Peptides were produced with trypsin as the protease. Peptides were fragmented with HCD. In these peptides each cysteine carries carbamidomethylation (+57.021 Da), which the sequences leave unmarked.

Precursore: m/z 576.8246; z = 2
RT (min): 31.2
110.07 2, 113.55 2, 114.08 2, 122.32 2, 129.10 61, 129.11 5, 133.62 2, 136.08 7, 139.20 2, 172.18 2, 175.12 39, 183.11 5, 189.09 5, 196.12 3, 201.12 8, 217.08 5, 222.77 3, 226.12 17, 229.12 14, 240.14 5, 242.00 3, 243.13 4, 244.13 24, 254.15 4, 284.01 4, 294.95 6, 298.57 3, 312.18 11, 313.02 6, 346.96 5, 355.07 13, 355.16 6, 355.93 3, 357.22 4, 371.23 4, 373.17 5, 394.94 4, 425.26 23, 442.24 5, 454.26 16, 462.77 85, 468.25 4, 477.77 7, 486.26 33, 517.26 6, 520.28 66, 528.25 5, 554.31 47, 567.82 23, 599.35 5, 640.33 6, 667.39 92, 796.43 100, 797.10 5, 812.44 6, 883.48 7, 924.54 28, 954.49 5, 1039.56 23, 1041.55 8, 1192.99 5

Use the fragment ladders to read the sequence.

For precursor m/z 576.8246 and charge 2+: neutral mass 1151.635 Da.

From the C-terminus, the y series, with water plus one proton (19.018) as its origin:
y1 175.12: +156.10 = R
y2 312.18: +137.06 = H
y3 425.26: +113.08 = L/I
y4 554.31: +129.05 = E
y5 667.39: +113.08 = L/I
y6 796.43: +129.04 = E
y7 924.54: +128.11 = K
y8 1039.56: +115.02 = D
Last y -> MH+ (whole peptide): 113.08 = L/I

The b series is read from the N-terminus and starts from a proton (1.007):
b2 229.12: +228.11 = maybe D + L/I, or E + V, or M + P; order not shown
b3 357.22: +128.10 = K
b4 486.26: +129.04 = E
b5 599.35: +113.09 = L/I

The matching sequence is IDKEIELHR, which has a calculated mass of 1151.630 Da. The ladders do not distinguish L from I.

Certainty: firm, 99%
Ions assigned: 175.12 (y1); 312.18 (y2); 425.26 (y3); 554.31 (y4); 667.39 (y5); 796.43 (y6); 924.54 (y7); 462.77 (y7^2); 1039.56 (y8); 520.28 (y8^2); 229.12 (b2); 357.22 (b3); 486.26 (b4); 599.35 (b5); 454.26 (y7-NH3^2); 468.25 (b4-H2O); 201.12 (a2); 567.82 (prec-H2O^2); 243.13 (internal EI); 244.13 (internal DK); 355.16 (internal DKE-H2O); 373.17 (internal DKE); 110.07 (Imm-H)